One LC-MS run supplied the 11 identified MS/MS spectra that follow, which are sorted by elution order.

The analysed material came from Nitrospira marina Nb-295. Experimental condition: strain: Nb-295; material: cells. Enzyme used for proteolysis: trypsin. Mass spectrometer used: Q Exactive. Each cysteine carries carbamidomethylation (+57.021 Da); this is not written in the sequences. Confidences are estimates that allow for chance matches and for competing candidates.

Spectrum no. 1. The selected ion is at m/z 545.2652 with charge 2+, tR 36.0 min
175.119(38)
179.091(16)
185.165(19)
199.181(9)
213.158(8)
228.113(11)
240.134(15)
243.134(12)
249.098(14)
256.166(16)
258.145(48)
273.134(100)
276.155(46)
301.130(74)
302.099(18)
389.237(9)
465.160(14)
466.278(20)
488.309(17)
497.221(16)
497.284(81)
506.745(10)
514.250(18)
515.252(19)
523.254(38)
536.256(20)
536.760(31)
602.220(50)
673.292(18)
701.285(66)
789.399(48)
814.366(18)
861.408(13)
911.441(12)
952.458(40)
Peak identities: y2 = 276.155 | y3 = 389.237 | y4 = 488.309 | y7 = 789.399 | y8 = 952.458 | b2 = 301.130 | b5 = 602.220 | b6 = 701.285 | b7 = 814.366 | y2-18 = 258.145 | a2 = 273.134 | a6 = 673.292 | precursor-18^2 = 536.256 | precursor-17^2 = 536.760 | int(VL-28) = 185.165 | int(VL) = 213.158 | int(LE) = 243.134 | int(ADD) = 302.099 | int(YADD) = 465.160
Assignment: HYADDVLEK (98%)
Theoretical neutral mass: 1088.5138 Da; Mass error: +1.8 ppm; Share of listed intensity explained: 65%; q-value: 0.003

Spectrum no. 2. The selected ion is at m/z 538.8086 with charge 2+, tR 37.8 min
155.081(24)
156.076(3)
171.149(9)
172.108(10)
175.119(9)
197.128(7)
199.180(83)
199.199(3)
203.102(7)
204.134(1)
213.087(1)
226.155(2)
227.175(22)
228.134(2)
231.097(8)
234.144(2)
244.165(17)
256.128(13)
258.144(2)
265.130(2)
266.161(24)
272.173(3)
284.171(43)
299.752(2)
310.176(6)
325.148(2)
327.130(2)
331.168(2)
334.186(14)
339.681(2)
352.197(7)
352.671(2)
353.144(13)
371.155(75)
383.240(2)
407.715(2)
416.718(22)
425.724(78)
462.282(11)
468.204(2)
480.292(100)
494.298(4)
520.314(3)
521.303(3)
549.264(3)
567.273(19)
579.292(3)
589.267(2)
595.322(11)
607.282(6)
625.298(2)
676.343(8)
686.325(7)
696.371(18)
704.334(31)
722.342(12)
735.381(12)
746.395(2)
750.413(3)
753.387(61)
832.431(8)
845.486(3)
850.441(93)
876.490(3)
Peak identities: y2 = 284.171 | y3 = 383.240 | y4 = 480.292 | y5 = 595.322 | y6 = 696.371 | y7 = 753.387 | y8 = 850.441 | y8^2 = 425.724 | b2 = 227.175 | y2-18 = 266.161 | y4-18 = 462.282 | y6-18^2 = 339.681 | y7-18 = 735.381 | y8-18 = 832.431 | y8-18^2 = 416.718 | a2 = 199.180 | int(PG) = 155.081 | int(PV) = 197.128 | int(DP) = 213.087 | int(PGT) = 256.128 | int(PVH) = 334.186 | int(PGTD) = 371.155 | int(PGTDPV) = 567.273
Assignment: LLPGTDPVHK (99%)
Theoretical neutral mass: 1075.6026 Da; Mass error: +0.0 ppm; Share of listed intensity explained: 78%; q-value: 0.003

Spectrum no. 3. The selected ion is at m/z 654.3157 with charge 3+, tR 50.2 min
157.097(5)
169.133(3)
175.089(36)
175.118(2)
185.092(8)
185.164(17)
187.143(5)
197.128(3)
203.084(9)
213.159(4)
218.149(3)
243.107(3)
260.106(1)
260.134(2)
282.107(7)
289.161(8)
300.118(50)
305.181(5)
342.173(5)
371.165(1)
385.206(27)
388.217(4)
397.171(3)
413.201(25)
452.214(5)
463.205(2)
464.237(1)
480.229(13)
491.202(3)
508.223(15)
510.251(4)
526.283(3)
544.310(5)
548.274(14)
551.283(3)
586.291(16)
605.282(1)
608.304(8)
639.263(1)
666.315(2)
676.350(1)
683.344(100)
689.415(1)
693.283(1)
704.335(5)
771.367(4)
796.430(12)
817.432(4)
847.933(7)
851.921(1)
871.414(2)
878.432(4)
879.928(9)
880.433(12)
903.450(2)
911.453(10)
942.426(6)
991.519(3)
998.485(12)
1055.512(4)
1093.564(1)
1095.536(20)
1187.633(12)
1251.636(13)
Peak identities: y2 = 218.149 | y3 = 305.181 | y4 = 452.214 | y5 = 551.283 | y6 = 608.304 | y7 = 771.367 | y9 = 942.426 | y10 = 1055.512 | y12 = 1251.636 | y17^2 = 879.928 | b2 = 203.084 | b3 = 260.106 | b10^2 = 510.251 | y4-64 = 388.217 | y6-64 = 544.310 | y9-64 = 878.432 | y9-17^2 = 463.205 | y10-64 = 991.519 | y12-64 = 1187.633 | y17-64^2 = 847.933 | y17-17^2 = 871.414 | a2 = 175.089 | int(GGQ) = 243.107 | int(GGQQ) = 371.165 | y17^2 isotope = 880.433
Assignment: AMGGQQHPVLGNYGVM[Oxidation]SAK (99%)
Theoretical neutral mass: 1959.9295 Da; Mass error: -2.2 ppm; Share of listed intensity explained: 29%; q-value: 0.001

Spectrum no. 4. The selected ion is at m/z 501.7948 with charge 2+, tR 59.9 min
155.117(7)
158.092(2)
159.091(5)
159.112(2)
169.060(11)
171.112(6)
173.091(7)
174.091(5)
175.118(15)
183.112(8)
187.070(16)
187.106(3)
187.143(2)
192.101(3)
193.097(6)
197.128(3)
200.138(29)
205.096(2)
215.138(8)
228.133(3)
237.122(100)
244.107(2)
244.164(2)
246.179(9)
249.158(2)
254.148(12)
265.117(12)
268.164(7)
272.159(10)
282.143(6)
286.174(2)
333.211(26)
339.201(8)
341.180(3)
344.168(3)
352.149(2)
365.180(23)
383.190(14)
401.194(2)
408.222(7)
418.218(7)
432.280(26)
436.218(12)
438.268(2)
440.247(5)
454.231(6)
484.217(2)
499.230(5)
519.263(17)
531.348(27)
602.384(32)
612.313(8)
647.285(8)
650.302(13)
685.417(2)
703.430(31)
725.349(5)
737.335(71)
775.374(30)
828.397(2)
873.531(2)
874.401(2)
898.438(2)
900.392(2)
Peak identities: y2 = 246.179 | y3 = 333.211 | y4 = 432.280 | y5 = 531.348 | y6 = 602.384 | y7 = 703.430 | y9 = 873.531 | b2 = 187.070 | y7-18 = 685.417 | b2-18 = 169.060 | b3-18 = 282.143 | b4-18 = 383.190 | b5-18 = 454.231 | a3 = 272.159 | int(LTA-18) = 268.164 | int(LTA) = 286.174
Assignment: EGLTAVVSVK (99%)
Theoretical neutral mass: 1001.5757 Da; Mass error: -0.7 ppm; Share of listed intensity explained: 32%; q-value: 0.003

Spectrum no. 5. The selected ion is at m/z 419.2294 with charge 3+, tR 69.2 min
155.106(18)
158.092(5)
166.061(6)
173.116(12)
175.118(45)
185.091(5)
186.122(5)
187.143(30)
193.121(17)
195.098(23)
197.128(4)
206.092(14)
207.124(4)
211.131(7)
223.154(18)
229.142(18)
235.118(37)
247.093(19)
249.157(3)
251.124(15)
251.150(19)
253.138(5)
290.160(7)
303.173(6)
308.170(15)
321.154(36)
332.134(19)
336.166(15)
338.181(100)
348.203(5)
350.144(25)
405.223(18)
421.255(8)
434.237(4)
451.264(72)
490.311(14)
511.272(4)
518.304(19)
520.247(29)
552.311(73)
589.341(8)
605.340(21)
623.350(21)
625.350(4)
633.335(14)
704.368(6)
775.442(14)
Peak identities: y1 = 175.118 | y2 = 338.181 | y3 = 451.264 | y4 = 552.311 | y5 = 623.350 | b3 = 350.144 | b5 = 520.247 | b6 = 633.335 | b7 = 704.368 | y1-17 = 158.092 | y2-17 = 321.154 | y3-17 = 434.237 | y5-18 = 605.340 | y5-18^2 = 303.173 | y7-18 = 775.442 | b3-18 = 332.134 | a2 = 185.091 | int(PH-28) = 207.124 | int(HL-28) = 223.154 | int(PH) = 235.118 | int(HL) = 251.150 | int(HLG) = 308.170 | int(PHL) = 348.203 | int(PHLG) = 405.223 | int(HLGL) = 421.255 | int(PHLGL) = 518.304 | int(PHLGLA) = 589.341
Assignment: DPHLGLATIYR (99%)
Theoretical neutral mass: 1254.6721 Da; Mass error: -4.5 ppm; Share of listed intensity explained: 73%; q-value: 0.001

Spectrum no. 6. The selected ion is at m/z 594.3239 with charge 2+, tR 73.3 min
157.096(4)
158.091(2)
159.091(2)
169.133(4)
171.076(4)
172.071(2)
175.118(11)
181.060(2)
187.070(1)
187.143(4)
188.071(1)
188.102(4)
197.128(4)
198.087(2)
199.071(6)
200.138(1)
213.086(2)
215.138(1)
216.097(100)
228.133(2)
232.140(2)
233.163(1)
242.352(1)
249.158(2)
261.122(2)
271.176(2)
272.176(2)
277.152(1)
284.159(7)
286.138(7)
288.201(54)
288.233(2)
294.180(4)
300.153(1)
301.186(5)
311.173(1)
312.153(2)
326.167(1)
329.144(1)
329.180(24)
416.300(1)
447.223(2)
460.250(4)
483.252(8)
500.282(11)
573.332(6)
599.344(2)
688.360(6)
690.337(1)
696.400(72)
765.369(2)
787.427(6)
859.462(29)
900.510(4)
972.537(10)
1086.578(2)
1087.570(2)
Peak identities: y1 = 175.118 | y2 = 288.201 | y4 = 500.282 | y5 = 599.344 | y6 = 696.400 | y7 = 859.462 | y8 = 972.537 | b2 = 216.097 | b3 = 329.180 | b6 = 688.360 | y1-17 = 158.091 | y2-17 = 271.176 | y4-17 = 483.252 | b2-18 = 198.087 | b2-17 = 199.071 | b3-18 = 311.173 | b3-17 = 312.153 | a2 = 188.102 | a3 = 301.186 | int(PV-28) = 169.133 | int(PV) = 197.128 | int(NI-28) = 200.138 | int(PD) = 213.086 | int(NI) = 228.133 | int(IY-28) = 249.158 | int(YP) = 261.122 | int(IY) = 277.152 | int(PVP) = 294.180 | int(PDL) = 326.167
Assignment: TNIYPVPDLR (99%)
Theoretical neutral mass: 1186.6346 Da; Mass error: -1.2 ppm; Share of listed intensity explained: 83%; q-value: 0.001

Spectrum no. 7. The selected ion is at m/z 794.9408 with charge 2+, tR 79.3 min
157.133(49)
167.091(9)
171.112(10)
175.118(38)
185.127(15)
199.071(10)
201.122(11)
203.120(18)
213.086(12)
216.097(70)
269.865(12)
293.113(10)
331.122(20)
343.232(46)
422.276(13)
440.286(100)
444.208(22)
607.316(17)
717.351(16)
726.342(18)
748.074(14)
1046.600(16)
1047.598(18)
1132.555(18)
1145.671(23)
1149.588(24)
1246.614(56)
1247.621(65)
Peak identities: y3 = 343.232 | y4 = 440.286 | y9 = 1046.600 | y10 = 1145.671 | b2 = 216.097 | b3 = 331.122 | b4 = 444.208 | b10 = 1149.588 | y4-18 = 422.276 | b2-17 = 199.071 | b10-17 = 1132.555 | y9 isotope = 1047.598
Assignment: NTDIVHELNLPPVK (90%)
Theoretical neutral mass: 1587.8621 Da; Mass error: +3.1 ppm; Share of listed intensity explained: 51%; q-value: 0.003

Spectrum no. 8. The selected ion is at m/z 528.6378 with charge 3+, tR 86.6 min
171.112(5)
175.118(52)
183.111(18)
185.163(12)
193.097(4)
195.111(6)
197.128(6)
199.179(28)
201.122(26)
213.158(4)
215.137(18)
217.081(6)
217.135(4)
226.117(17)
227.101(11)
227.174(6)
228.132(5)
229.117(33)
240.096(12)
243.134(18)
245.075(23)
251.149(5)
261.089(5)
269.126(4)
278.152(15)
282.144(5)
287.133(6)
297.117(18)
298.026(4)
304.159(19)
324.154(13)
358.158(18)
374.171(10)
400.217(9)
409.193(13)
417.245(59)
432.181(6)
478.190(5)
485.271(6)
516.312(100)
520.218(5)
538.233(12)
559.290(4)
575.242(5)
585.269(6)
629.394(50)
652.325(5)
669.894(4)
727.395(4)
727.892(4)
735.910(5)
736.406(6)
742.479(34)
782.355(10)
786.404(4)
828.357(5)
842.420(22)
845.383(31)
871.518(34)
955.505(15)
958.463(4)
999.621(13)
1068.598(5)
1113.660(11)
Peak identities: y1 = 175.118 | y5 = 629.394 | y6 = 742.479 | y7 = 871.518 | y8 = 999.621 | y12^2 = 735.910 | b2 = 229.117 | b7 = 842.420 | b8 = 955.505 | y12-17^2 = 727.395 | a2 = 201.122 | int(ELD) = 358.158 | int(DIQK) = 485.271 | y12-17^2 isotope = 727.892 | y12^2 isotope = 736.406
Assignment: LDDIQKELDLLLR (90%); or LDDIQKELLDLLR (10%)
Two adjacent residues could be the other way round.
Theoretical neutral mass: 1582.8930 Da; Mass error: -0.9 ppm; Share of listed intensity explained: 34%; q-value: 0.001

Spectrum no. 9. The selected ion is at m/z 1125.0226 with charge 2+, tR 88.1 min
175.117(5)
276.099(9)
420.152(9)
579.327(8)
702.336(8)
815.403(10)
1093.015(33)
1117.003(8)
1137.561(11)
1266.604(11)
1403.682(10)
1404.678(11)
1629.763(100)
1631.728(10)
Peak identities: y1 = 175.117 | y4 = 579.327 | y8 = 1137.561 | y9 = 1266.604 | y10 = 1403.682 | y10^2 = 702.336 | y12 = 1629.763 | b2 = 276.099 | b4 = 420.152 | precursor-64^2 = 1093.015 | y10 isotope = 1404.678
Assignment: M[Oxidation]QGSSLPEHETYFFYLQR (90%)
Theoretical neutral mass: 2248.0259 Da; Mass error: +2.1 ppm; Share of listed intensity explained: 88%; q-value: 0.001

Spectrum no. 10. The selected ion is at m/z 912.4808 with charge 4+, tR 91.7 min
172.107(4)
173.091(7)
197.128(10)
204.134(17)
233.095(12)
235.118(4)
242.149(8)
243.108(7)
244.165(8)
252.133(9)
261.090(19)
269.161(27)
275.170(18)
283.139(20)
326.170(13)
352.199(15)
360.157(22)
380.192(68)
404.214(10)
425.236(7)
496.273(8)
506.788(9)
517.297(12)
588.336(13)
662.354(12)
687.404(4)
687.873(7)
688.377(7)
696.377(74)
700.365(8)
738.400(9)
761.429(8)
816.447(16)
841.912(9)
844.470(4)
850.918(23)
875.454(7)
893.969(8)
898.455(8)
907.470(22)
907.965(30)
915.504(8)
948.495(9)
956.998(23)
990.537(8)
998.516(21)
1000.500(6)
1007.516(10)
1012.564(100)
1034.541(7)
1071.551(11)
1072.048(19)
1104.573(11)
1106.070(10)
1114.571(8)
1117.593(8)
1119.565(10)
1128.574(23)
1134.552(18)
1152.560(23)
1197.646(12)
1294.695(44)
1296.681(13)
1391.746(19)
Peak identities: y2 = 204.134 | y3 = 275.170 | y4 = 404.214 | y5 = 517.297 | y6 = 588.336 | y7 = 687.404 | y8 = 816.447 | b6 = 700.365 | b10 = 1152.560 | b15^2 = 850.918 | b18^2 = 1000.500 | y19-18^2 = 915.504 | b10-18 = 1134.552 | b15-18^2 = 841.912 | precursor-18^4 = 907.965 | int(AGN) = 243.108 | int(PPG) = 252.133 | int(PGQ) = 283.139 | int(PPGQ) = 380.192
Assignment: ELMVQVHDTVPHTVNVVTAGNPPGQPIEVALEAGK (90%)
Theoretical neutral mass: 3645.8825 Da; Mass error: +3.2 ppm; Share of listed intensity explained: 31%; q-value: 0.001

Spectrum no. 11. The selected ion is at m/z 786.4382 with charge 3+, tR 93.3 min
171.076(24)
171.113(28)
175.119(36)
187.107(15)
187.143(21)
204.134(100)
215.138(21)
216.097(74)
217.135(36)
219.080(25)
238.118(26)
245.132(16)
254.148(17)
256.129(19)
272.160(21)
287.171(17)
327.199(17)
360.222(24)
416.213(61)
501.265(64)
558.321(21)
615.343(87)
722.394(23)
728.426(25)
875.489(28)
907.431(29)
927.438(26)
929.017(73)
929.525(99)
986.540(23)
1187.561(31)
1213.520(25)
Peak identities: y2 = 204.134 | y4 = 360.222 | y6 = 558.321 | y7 = 615.343 | y8 = 728.426 | y9 = 875.489 | y18^2 = 929.017 | b5 = 501.265 | y2-17 = 187.107 | int(GPT-18) = 238.118 | int(GPT) = 256.129 | y18^2 isotope = 929.525
Assignment: SGIKDPNRPIGSFLFLGPTGVGK (90%)
Theoretical neutral mass: 2356.2903 Da; Mass error: +1.0 ppm; Share of listed intensity explained: 50%; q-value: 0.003